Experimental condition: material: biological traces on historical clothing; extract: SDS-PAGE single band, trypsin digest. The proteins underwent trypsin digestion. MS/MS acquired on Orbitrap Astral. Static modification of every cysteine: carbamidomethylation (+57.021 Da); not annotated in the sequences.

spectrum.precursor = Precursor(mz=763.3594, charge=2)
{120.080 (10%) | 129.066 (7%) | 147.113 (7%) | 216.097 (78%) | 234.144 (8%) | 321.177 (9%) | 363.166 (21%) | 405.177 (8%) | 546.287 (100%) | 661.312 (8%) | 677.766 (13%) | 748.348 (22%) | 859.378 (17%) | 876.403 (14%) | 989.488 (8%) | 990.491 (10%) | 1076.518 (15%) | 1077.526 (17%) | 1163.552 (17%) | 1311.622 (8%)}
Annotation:
120.080	imm F
147.113	y1
216.097	b2
234.144	y2
321.177	y3
363.166	b3
546.287	y5
661.312	y6
748.348	y7
859.378	y8-NH3
876.403	y8
989.488	y9
1076.518	y10
1077.526	y10 M+1
1163.552	y11
Likeliest peptide: TNFSSLQSDPQSSK (99%)
Mods: none
Chemical formula: C63H100N18O26
Calculated monoisotopic mass: 1524.7056 Da
Intensity explained: 88%
Backbone bonds with an ion: 11 of 13
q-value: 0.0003